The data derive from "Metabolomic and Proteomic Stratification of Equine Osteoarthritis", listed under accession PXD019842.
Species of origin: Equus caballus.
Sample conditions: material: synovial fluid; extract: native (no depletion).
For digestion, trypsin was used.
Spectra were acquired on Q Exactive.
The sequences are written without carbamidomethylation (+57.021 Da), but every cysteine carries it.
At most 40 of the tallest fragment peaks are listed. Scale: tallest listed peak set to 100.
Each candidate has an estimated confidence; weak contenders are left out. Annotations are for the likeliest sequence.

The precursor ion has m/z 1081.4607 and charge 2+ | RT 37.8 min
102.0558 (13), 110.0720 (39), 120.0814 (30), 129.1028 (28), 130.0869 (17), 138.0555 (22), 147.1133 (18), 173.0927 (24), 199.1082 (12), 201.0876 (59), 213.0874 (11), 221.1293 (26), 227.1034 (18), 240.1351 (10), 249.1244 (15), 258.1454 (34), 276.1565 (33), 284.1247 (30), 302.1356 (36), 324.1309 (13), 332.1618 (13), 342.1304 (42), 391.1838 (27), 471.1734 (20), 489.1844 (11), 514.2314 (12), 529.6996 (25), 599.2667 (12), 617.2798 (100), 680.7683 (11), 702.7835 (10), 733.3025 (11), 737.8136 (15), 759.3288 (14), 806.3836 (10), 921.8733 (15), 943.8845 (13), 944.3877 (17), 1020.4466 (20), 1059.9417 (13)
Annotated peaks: y1 147.1133, y2 276.1565, y3 391.1838, y12²⁺ 733.3025, b2 201.0876, b3 302.1356, b9 1020.4466, b16²⁺ 943.8845, y1-H2O 129.1028, y1-NH3 130.0869, y2-H2O 258.1454, b3-H2O 284.1247, a2 173.0927, internal TF-CO 221.1293, internal TF 249.1244, internal HAD 324.1309, imm E 102.0558, imm H 110.0720, imm F 120.0814, b16²⁺ 13C 944.3877
Ranking:
- AETFTFHADICTLPEDEK with a calcium ion in place of two protons (+37.947 Da); the site is not settled (confidence 40%)
Observed mass: 2160.907 Da